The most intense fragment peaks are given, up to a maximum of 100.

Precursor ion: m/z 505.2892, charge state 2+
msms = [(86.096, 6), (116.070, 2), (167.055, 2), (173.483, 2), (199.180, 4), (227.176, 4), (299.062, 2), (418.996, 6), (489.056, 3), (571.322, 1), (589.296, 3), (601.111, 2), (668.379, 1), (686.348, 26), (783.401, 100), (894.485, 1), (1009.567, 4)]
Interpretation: ILPPTRPTD
Confidence in the match: 90%
Modified residues: none; Chemical formula: C45H76N12O14; Calculated monoisotopic mass: 1008.5604 Da; Precursor error: +3.4 ppm; Share of listed intensity explained: 87%; Bonds covered: 3 of 8; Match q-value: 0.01; Neutral mass: 1008.564 Da; Residues the ladder does not order: T5-D9
Matched peaks: y5 (589.30), y6 +P (686.35), y7 +P (783.40), b2 +IL (227.18), a2 (199.18), prec (1009.57), immonium L/I (86.10)

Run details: In terms of species, the sample is from Homo sapiens. Recorded for this sample: run type: fraction series; strain: SK-N-MC expressing HLA-A*02:01; material: cells; health: Ewing sarcoma; treatment: untreated; extract: HLA class I peptides (bb7.2 immunoprecipitation); fraction: 1. Prep note: protease digestion skipped. Mass spectrometer used: Orbitrap Fusion.